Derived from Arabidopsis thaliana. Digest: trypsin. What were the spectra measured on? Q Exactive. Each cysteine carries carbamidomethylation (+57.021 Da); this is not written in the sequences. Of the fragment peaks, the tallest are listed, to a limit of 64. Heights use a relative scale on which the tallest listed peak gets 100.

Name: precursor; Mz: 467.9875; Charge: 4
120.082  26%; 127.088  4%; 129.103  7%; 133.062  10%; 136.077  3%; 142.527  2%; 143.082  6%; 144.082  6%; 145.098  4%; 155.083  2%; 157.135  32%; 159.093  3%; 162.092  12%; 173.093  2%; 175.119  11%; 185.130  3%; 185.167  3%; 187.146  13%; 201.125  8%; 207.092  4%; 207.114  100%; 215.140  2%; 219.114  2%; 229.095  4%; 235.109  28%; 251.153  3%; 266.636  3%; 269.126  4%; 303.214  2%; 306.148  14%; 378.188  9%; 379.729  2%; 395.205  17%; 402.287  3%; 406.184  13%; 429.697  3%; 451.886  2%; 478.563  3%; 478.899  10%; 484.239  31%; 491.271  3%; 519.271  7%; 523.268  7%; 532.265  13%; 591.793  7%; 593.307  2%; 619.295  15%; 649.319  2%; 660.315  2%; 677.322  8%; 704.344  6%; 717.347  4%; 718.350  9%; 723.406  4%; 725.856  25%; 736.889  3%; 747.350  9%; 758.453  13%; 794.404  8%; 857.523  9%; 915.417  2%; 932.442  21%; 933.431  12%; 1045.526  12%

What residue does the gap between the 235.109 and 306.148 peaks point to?
The interval measures 71.039 and matches alanine (A), residue mass 71.037.

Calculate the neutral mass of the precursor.
Neutral mass: 1867.921 Da; formula: (m/z − 1.00728) × 4.

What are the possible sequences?
SFAIPGNHLGQQSHGYR
Estimated probability: 0.99

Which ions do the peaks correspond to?
ion	m/z
a2	207.114
internal AI-CO	157.135
y13+++	484.239
b2	235.109
immonium F	120.082
y13++	725.856
y8	932.442
y3	395.205
y5	619.295
b3	306.148
internal PGNH	406.184
y4	532.265
y9	1045.526
y1	175.119
y6	747.350
y12++	677.322
y9++	523.268
internal PGNHL	519.271
y10++	591.793
y13-NH3++	717.347
internal PG-CO	127.088
internal PGN	269.126
y4++	266.636
immonium Y	136.077
internal HL	251.153
internal AI	185.130
y7-NH3++	429.697
b13-H2O++	660.315
y12+++	451.886
internal PG	155.083
y8-NH3	915.417
internal FA	219.114

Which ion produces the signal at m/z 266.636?
The peak at m/z 266.636 comes from y4++, that is, the last 4 residues (HGYR), charge 2+.